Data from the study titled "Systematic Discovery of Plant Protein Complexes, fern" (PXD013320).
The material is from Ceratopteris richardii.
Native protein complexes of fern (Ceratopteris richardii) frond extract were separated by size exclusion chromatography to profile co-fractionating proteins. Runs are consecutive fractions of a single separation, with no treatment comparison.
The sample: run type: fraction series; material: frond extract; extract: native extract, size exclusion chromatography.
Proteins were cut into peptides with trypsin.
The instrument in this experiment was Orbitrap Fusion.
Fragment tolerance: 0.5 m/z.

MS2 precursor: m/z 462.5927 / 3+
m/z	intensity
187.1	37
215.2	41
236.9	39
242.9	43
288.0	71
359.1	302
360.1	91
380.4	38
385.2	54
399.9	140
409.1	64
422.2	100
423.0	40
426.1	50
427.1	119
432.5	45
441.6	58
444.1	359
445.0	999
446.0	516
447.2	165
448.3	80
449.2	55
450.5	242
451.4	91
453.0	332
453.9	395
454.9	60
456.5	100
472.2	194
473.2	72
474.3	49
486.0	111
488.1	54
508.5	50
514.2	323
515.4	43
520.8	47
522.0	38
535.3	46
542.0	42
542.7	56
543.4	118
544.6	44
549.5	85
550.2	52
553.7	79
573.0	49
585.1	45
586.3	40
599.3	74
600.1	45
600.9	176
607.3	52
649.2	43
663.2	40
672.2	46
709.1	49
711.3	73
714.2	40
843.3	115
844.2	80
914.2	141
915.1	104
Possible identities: {"LEALGTEEALALR": "confident, 99%"}
Elemental formula: C60H104N16O21
Theoretical neutral mass: 1384.7562 Da
Precursor error: +0.1 ppm
Intensity explained: 29%
Source protein: Transaldolase (KP509_30G056600, A0A8T2R3M2)
Location: 313-325
Fragment assignments: y2 = 288.0, y3 = 359.1, y3 13C = 360.1, b8²⁺ = 422.2, b4 = 427.1, parent-H2O³⁺ = 456.5, y4 = 472.2, y4 13C = 473.2, b10²⁺ = 514.2, y5 = 543.4, y5 13C = 544.6, b11²⁺ = 549.5, y6 = 672.2, b7 = 714.2, b8 = 843.3, b8 13C = 844.2, b9 = 914.2, b9 13C = 915.1